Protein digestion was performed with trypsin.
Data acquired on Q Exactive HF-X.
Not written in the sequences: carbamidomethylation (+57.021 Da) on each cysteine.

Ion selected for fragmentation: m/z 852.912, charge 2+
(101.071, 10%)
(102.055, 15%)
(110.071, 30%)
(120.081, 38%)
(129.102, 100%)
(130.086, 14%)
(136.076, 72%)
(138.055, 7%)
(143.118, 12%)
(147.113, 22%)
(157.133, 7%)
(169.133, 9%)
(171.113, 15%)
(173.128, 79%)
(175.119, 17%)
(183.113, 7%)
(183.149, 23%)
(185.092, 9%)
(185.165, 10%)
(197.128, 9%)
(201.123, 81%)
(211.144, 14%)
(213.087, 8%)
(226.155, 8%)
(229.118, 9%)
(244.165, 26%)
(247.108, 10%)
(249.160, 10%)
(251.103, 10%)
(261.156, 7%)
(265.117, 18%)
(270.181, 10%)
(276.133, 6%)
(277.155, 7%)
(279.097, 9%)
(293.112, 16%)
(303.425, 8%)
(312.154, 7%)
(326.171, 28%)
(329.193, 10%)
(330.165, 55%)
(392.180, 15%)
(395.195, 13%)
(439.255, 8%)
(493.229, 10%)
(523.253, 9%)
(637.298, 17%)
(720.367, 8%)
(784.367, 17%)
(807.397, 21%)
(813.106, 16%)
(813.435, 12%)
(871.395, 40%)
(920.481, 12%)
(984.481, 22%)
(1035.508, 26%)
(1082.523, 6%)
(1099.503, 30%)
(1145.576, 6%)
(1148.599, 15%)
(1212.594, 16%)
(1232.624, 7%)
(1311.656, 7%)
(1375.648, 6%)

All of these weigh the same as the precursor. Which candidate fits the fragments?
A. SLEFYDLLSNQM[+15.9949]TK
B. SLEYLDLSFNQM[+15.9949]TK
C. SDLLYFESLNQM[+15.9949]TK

B, i.e. SLEYLDLSFNQM[+15.9949]TK. Matches among the b and y ions: 7 for A, 13 for B and 4 for C.

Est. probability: 99%
Matched peaks:
ion	m/z
imm(Q)	101.07
imm(E)	102.06
imm(F)	120.08
y1-H2O	129.10
y1-NH3	130.09
imm(Y)	136.08
y1	147.11
a2	173.13
b2-H2O	183.11
b2	201.12
int LD	229.12
int YL-CO	249.16
int EY-CO	265.12
int YL	277.16
int EY	293.11
b3-H2O	312.15
b3	330.17
int YLD	392.18
y3	395.20
b4	493.23
y4	523.25
y5	637.30
y6-CH4SO	720.37
y6	784.37
y7-CH4SO	807.40
y7	871.40
y8-CH4SO	920.48
y8	984.48
y9-CH4SO	1035.51
y9	1099.50
y10-CH4SO	1148.60
y10	1212.59
y11-CH4SO	1311.66
y11	1375.65